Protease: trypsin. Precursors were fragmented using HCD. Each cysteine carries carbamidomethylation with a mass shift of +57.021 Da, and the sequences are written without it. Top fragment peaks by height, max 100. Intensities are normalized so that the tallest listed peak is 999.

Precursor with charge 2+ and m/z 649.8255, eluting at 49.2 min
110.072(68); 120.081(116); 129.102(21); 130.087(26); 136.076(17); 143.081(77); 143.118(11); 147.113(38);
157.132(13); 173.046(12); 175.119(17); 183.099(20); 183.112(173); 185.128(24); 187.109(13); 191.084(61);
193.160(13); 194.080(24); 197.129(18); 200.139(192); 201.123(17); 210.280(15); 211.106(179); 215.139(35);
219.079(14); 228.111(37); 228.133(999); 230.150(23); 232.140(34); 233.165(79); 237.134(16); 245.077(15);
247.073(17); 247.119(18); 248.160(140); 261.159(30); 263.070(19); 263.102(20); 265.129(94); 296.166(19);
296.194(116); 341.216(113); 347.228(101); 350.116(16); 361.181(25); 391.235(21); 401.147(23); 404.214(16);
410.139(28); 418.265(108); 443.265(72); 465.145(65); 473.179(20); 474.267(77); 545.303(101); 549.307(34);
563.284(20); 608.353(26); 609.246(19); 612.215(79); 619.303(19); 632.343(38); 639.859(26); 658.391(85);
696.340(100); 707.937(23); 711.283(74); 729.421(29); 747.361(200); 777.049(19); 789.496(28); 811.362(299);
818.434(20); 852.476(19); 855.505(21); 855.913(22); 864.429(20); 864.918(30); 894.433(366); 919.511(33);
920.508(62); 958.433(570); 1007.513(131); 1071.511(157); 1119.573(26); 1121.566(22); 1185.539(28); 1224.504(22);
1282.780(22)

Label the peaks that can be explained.
147.113 (y(1)); 248.160 (y(2)); 347.228 (y(3)); 418.265 (y(4)); 549.307 (y(5)); 696.340 (y(6)); 811.362 (y(7)); 958.433 (y(8)); 1071.511 (y(9)); 228.133 (b(2)); 341.216 (b(3)); 129.102 (y(1)-H2O); 130.087 (y(1)-NH3); 230.150 (y(2)-H2O); 632.343 (y(6)-CH4SO); 894.433 (y(8)-CH4SO); 1121.566 (y(10)-CH4SO); 211.106 (b(2)-NH3); 200.139 (a(2)); 183.112 (int. VT-H2O); 201.123 (int. VT); 233.165 (int. IF-CO); 261.159 (int. IF); 263.070 (int. DM(ox)); 263.102 (int. FD); 350.116 (int. M(ox)MA); 410.139 (int. FDM(ox)); 465.145 (int. DM(ox)MA); 120.081 (Imm-F)

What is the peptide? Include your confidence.
LNIFDM(ox)MAVTK (confidence 0.90); or LNIFDMM(ox)AVTK (confidence 0.05)
The doubt is over which residue is modified.